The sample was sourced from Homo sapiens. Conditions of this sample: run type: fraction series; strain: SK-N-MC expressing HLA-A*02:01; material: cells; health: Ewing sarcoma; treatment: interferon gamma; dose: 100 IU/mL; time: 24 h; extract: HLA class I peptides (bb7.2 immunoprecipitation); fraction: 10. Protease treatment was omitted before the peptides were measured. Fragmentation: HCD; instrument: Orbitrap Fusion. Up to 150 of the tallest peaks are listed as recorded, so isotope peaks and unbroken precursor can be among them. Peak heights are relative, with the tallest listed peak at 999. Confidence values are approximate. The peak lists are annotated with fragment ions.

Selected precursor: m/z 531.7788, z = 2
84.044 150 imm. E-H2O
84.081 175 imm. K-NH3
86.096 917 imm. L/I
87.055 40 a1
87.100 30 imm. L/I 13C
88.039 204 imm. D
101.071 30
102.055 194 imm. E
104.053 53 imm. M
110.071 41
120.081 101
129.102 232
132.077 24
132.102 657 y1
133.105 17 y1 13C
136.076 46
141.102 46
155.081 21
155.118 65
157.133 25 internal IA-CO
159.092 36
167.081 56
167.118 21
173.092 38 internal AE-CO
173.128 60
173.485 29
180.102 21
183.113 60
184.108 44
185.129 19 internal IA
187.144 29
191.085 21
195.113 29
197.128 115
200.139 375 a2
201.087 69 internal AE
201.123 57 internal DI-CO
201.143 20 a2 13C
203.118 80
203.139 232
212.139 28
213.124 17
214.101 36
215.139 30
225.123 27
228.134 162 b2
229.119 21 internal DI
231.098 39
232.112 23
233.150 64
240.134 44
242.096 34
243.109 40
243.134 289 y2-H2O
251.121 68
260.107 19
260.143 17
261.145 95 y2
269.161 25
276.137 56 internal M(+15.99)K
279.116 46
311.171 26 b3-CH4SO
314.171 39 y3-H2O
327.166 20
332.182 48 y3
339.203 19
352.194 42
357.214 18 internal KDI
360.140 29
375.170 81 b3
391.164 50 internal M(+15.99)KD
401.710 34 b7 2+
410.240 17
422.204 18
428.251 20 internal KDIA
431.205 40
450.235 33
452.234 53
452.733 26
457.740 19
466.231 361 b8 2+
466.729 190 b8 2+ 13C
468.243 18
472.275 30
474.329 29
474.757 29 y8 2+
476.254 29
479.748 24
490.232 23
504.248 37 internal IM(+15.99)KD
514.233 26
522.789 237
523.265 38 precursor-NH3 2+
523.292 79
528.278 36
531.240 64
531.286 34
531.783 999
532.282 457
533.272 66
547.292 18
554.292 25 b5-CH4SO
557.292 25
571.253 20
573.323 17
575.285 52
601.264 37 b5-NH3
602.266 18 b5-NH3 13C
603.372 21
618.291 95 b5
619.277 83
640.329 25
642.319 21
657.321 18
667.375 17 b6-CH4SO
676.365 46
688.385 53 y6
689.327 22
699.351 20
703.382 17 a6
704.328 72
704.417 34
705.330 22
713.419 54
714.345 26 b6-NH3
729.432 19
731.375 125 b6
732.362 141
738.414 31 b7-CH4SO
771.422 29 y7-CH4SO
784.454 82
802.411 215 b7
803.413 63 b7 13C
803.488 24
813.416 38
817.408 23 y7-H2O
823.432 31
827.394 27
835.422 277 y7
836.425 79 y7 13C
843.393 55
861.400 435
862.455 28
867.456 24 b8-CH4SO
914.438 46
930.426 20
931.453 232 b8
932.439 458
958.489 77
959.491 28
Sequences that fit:
1) NIM(+15.99)KDIAEL (prob. 0.99)
Modifications: oxidation on M3
Elemental formula: C45H79N11O16S
Calculated mass: 1061.5427 Da
Precursor mass error: +0.3 ppm
Explained intensity: 48%
Bond coverage: 7 of 8
Source protein: Zinc finger protein 318 (ZNF318, Q5VUA4)
Protein positions: 951-959
Protein's organism: Homo sapiens
Residues the ladder does not order: K4-D5
Likely interfering peptide: KMTEELEAL, 2+, precursor 532.27. Ions: 203.139 is y2 | 260.143 is b2 | 490.232 is b4 | 619.277 is b5 | 732.362 is b6 | 861.400 is b7 | 932.439 is b8